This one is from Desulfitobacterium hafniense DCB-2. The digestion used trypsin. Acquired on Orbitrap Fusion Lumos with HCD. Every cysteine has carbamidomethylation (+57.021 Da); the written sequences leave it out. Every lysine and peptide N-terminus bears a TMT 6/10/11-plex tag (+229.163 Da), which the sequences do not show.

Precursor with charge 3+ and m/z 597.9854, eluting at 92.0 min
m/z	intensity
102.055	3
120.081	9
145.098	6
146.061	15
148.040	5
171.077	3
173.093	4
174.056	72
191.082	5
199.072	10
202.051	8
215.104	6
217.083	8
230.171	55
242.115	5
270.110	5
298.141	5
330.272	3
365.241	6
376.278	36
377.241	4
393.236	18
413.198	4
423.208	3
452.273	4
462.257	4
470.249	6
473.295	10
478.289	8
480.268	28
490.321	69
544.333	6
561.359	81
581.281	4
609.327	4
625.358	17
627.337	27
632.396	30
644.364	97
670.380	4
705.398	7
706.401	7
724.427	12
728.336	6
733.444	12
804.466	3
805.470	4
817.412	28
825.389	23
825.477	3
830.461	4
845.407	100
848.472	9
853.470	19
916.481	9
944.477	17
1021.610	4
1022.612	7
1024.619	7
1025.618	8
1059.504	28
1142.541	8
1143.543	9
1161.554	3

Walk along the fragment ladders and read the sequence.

The precursor has m/z 597.9854 and charge 3+, which gives a neutral mass of 1790.934 Da.

y series, reading in from the C-terminus, initial value water plus a proton (19.018):
y1 376.278: +357.260 = K(+229.16)
y2 490.321: +114.043 = N
y3 561.359: +71.038 = A
y4 632.396: +71.037 = A
y5 733.444: +101.048 = T
y6 848.472: +115.028 = D
The last y ion falls 943.47 short of MH+, which corresponds to a gap of unknown composition

b ladder (N-terminus first), start = proton (1.007):
b1 393.236: +392.229 = Y with the terminal +229.16
b2 480.268: +87.032 = S
b3 627.337: +147.069 = F
b? 845.407: +218.070 = a mass that would fit A + M(+15.99), or M + S
b? 944.477: +99.070 = V
b? 1059.504: +115.027 = D

These singly charged ions give only part of the sequence: YSF[218.070]VDTAANK.

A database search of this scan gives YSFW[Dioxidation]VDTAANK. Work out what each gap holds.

W[Dioxidation] weighs 218.069, for the gap of 218.070.
Its calculated mass is 1790.924 Da, and the precursor gives 1790.934.

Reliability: fairly high, 90%
Peak annotations:
120.081 imm F
145.098 internal TA-CO
173.093 internal TA
199.072 internal DT-H2O
215.104 internal VD
217.083 internal DT
230.171 tag ion
365.241 a1
376.278 y1
393.236 b1
452.273 a2
462.257 b2-H2O
473.295 y2-NH3
480.268 b2
490.321 y2
544.333 y3-NH3
561.359 y3
609.327 b3-H2O
627.337 b3
632.396 y4
733.444 y5
817.412 a4
830.461 y6-H2O
845.407 b4
848.472 y6
916.481 a5
944.477 b5
1059.504 b6
1142.541 b7-H2O
1143.543 b7-H2O M+1